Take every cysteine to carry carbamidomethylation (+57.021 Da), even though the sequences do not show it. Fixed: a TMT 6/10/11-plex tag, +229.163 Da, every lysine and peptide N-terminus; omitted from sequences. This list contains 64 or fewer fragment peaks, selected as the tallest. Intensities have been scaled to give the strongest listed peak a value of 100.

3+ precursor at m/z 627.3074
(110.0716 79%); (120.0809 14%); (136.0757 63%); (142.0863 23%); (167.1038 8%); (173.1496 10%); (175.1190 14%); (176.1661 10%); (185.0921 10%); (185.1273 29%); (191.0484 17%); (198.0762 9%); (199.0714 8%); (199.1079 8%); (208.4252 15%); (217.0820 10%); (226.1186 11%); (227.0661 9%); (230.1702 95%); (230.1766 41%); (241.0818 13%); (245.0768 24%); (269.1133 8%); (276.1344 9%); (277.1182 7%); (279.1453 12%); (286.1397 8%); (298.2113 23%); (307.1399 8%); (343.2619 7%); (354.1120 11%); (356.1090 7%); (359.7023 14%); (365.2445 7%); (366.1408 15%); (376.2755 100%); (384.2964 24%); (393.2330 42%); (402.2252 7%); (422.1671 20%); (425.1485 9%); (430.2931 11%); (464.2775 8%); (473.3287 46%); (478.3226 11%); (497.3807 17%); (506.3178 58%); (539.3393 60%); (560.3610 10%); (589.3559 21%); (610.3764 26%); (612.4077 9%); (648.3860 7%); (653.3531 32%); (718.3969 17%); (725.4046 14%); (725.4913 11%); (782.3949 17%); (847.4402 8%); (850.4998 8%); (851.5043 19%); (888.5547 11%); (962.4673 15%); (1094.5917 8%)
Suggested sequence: YLM[Oxidation]EEDEDAYK
Estimated confidence: firm, 99%
PTMs: oxidation on M3
Chemical formula: C77[13C]8H128N14[15N]2O29S
Monoisotopic mass: 1878.8963 Da
Protein match: Large ribosomal subunit protein uL18 (RPL5, P46777)
Residues: 210-220
Observed mass: 1878.900 Da
Fragment annotation:
- y1, 376.28
- y2, 539.34
- y3, 610.38
- y4, 725.40
- b1, 393.23
- b2, 506.32
- b3, 653.35
- b4, 782.39
- b3-CH4SO, 589.36
- b4-CH4SO, 718.40
- b5-CH4SO, 847.44
- b6-CH4SO, 962.47
- a2, 478.32
- immonium Y, 136.08
- cleaved tag, 230.17

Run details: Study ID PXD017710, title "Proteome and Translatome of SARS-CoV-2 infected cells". Origin (species): Homo sapiens. Recorded for this sample: run type: fraction series; material: cells; fraction: 2. Proteins were proteolysed with trypsin. Precursors were fragmented using HCD; instrument: Q Exactive HF.